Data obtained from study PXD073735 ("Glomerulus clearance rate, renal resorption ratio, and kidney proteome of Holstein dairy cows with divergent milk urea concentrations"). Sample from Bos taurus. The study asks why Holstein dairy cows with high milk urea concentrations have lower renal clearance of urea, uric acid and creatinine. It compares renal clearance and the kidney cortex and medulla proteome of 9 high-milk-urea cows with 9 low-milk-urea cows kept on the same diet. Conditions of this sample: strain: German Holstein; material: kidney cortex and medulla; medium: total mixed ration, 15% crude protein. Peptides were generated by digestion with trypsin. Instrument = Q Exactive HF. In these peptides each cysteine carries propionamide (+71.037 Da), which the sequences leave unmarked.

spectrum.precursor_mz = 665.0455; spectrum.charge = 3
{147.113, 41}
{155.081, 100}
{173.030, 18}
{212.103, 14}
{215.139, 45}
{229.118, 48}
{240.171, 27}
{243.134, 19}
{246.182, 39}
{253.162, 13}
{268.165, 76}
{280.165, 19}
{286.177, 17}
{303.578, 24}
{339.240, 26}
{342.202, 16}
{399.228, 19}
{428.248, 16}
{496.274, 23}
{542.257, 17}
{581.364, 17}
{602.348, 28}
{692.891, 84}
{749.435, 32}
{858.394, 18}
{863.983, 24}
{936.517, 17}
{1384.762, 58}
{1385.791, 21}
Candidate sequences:
- PGIVELPSLEDLKVQEVK [high, 90%]
PTMs: none
Precursor error: +0.2 ppm
Explained intensity: 69%
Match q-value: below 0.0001
Protein match: NADH dehydrogenase [ubiquinone] 1 alpha subcomplex subunit 8 (NDUFA8, P42029)
Location: 2-19
Precursor neutral mass: 1992.115 Da
Peaks accounted for:
147.11 y1
246.18 y2
602.35 y5
1384.76 y12
692.89 y12²⁺
749.44 y13²⁺
155.08 b2
268.17 b3
496.27 b5
240.17 a3
215.14 internal EL-CO
229.12 internal VE
243.13 internal EL
342.20 internal IVE